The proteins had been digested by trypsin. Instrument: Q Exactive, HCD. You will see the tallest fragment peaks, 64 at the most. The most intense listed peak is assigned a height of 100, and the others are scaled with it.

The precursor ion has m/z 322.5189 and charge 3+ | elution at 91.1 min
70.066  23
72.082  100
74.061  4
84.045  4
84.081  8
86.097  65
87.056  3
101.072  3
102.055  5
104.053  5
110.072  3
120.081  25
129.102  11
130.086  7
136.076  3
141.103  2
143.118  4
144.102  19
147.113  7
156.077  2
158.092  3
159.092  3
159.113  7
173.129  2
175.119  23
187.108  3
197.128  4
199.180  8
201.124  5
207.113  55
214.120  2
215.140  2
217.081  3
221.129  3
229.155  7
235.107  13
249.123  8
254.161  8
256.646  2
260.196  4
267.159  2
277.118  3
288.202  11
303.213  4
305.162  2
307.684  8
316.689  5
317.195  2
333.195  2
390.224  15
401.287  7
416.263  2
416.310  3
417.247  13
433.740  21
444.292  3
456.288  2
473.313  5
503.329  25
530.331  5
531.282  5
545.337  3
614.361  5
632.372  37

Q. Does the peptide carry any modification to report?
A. No, nothing to report.

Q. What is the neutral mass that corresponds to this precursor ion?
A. It comes to 964.535 Da, via (m/z − 1.00728) × 3.

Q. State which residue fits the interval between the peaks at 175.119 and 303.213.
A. The match is lysine (K): gap 128.094, residue mass 128.095.

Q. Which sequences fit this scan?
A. VSFESIKR (very high, 99%)

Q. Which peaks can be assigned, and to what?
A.
72.082	imm. V
84.045	imm. E-H2O
84.081	imm. K-NH3
86.097	imm. L/I
102.055	imm. E
120.081	imm. F
158.092	y1-NH3
159.113	a2
173.129	internal-SI-CO
175.119	y1
187.108	b2
201.124	internal-SI
207.113	internal-SF-CO
217.081	internal-ES
235.107	internal-SF
249.123	internal-FE-CO
277.118	internal-FE
303.213	y2
307.684	y5-H2O++
316.689	y5++
390.224	y6++
433.740	y7++
503.329	y4
614.361	y5-H2O
632.372	y5